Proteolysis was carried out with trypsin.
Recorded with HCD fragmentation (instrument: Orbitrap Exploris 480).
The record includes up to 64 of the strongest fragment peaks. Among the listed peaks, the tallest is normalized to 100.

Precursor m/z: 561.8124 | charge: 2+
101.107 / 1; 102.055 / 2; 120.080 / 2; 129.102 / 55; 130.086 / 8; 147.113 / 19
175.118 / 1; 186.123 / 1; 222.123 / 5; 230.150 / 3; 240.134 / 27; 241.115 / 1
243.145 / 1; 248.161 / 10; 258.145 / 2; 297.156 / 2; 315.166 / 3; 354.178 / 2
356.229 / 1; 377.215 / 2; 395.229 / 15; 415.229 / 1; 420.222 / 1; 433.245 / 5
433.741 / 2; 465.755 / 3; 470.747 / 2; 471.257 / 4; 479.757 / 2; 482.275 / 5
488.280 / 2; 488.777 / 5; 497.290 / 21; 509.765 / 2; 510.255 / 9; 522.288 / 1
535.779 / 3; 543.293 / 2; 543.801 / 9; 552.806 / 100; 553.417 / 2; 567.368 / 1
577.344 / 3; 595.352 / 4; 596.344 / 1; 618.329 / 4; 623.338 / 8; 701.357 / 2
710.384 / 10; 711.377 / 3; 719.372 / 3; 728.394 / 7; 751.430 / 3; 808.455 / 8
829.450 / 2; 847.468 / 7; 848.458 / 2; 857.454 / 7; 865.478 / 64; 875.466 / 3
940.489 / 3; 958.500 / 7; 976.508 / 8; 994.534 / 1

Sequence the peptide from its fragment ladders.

The precursor's neutral mass is 1121.610 Da, given m/z 561.8124 and charge 2+.

With water plus a proton (19.018) as the starting point, the y ladder from the C-terminus reads:
y1 147.113: +128.095 = K
y2 248.161: +101.048 = T
y3 395.229: +147.068 = F
y4 510.255: +115.026 = D
y5 623.338: +113.083 = L/I
y6 751.430: +128.092 = K
y7 808.455: +57.025 = G
y8 865.478: +57.023 = G
From: last y ion; to: whole peptide (MH+); difference: 257.14 = a gap consistent with E + K, or R + T

b ladder as read from the N-terminus, with a proton (1.007) as the base:
b2 258.145: +257.138 = a gap consistent with E + K, or R + T
b3 315.166: +57.021 = G
b? 728.394: +413.228 = a gap of unknown composition
b? 875.466: +147.072 = F
b? 976.508: +101.042 = T
Delta (MH+ - H2O - last b): 128.10 = K

Sequence with mass gaps: <gap 257.138>GGKLDFTK. Leu and Ile weigh the same, so both are written L.

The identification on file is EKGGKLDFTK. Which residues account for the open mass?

The gap of 257.138 is EK, calculated 257.138.
The whole peptide comes to 1121.608 Da, against 1121.610 measured.

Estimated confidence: 99%
Fragment annotation:
ion	m/z
imm K	101.107
a1	102.055
imm F	120.080
y1-H2O	129.102
y1-NH3	130.086
y1	147.113
int KG	186.123
a2	230.150
b2-H2O	240.134
b2-NH3	241.115
int KGG	243.145
y2	248.161
b2	258.145
b3-H2O	297.156
b3	315.166
b4-H2O	354.178
int GGKL	356.229
y3-H2O	377.215
y3	395.229
y8++	433.245
b9-H2O++	479.757
b5-H2O	482.275
y9-H2O++	488.280
y9-NH3++	488.777
y9++	497.290
y4	510.255
precursor-H2O++	552.806
b6-H2O	595.352
b6-NH3	596.344
y5	623.338
b7-H2O	710.384
b7	728.394
y6	751.430
y7	808.455
y8-H2O	847.468
y8-NH3	848.458
b8-H2O	857.454
y8	865.478
b8	875.466
b9-H2O	958.500
b9	976.508